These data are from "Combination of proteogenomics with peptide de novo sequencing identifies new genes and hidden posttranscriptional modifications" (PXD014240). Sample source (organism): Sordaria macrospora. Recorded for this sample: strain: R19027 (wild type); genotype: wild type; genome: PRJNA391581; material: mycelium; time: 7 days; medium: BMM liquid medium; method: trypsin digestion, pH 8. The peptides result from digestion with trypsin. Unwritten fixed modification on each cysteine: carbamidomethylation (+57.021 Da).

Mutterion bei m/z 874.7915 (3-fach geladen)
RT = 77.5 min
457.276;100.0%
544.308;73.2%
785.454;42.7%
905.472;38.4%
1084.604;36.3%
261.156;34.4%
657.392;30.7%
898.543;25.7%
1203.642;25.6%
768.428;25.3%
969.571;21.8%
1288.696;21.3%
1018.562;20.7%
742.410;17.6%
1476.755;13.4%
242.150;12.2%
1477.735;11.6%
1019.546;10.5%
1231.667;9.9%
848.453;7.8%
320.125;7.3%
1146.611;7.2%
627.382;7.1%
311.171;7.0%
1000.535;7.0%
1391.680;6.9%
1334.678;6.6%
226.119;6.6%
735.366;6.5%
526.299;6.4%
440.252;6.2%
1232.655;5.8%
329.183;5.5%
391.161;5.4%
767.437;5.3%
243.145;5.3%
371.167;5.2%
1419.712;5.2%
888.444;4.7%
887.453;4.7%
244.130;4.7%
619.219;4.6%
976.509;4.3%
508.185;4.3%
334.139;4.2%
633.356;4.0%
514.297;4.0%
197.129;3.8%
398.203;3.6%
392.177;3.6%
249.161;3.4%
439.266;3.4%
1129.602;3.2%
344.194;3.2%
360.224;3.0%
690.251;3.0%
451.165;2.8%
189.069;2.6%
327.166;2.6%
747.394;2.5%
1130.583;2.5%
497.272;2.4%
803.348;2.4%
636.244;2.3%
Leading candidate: GLTNKLDYIQGMGFDAIQISPVNK 99%
Calculated mass: 2621.3523 Da
Precursor mass error: +0.1 ppm
Matched intensity: 88%
Protein match: alpha-amylase (SMACR_03618, A0A8S9A1M9)
Protein positions: 63-86
Protein's organism: Sordaria macrospora
Measured neutral mass: 2621.353 Da
Annotated peaks:
457.276;100.0% [y4]
544.308;73.2% [y5]
785.454;42.7% [y7]
905.472;38.4% [b8]
1084.604;36.3% [y10]
261.156;34.4% [y2]
657.392;30.7% [y6]
898.543;25.7% [y8]
1203.642;25.6% [b11]
768.428;25.3% [y7-NH3]
969.571;21.8% [y9]
1288.696;21.3% [y12]
1018.562;20.7% [b9]
742.410;17.6% [b7]
1476.755;13.4% [y14]
242.150;12.2% [IQ internal]
1477.735;11.6% [?]
1019.546;10.5% [?]
1231.667;9.9% [y11]
848.453;7.8% [?]
320.125;7.3% [GFD internal]
1146.611;7.2% [b10]
627.382;7.1% [b6]
311.171;7.0% [PVN internal]
1000.535;7.0% [b9-H2O]
1391.680;6.9% [b13]
1334.678;6.6% [b12]
226.119;6.6% [?]
735.366;6.5% [?]
526.299;6.4% [y5-H2O]
440.252;6.2% [y4-NH3]
1232.655;5.8% [?]
329.183;5.5% [LTN internal]
391.161;5.4% [GFDA internal]
767.437;5.3% [y7-H2O]
243.145;5.3% [y2-H2O]
371.167;5.2% [?]
1419.712;5.2% [y13]
888.444;4.7% [b8-NH3]
887.453;4.7% [b8-H2O]
244.130;4.7% [y2-NH3]
619.219;4.6% [?]
976.509;4.3% [?]
508.185;4.3% [?]
334.139;4.2% [FDA internal]
633.356;4.0% [?]
514.297;4.0% [b5]
197.129;3.8% [PV internal]
398.203;3.6% [SPVN internal]
392.177;3.6% [?]
249.161;3.4% [?]
439.266;3.4% [y4-H2O]
1129.602;3.2% [b10-NH3]
344.194;3.2% [TNK internal]
360.224;3.0% [y3]
690.251;3.0% [?]
451.165;2.8% [MGFD internal]
189.069;2.6% [GM internal]
327.166;2.6% [?]
747.394;2.5% [?]
1130.583;2.5% [?]
497.272;2.4% [b5-NH3]
803.348;2.4% [?]
636.244;2.3% [?]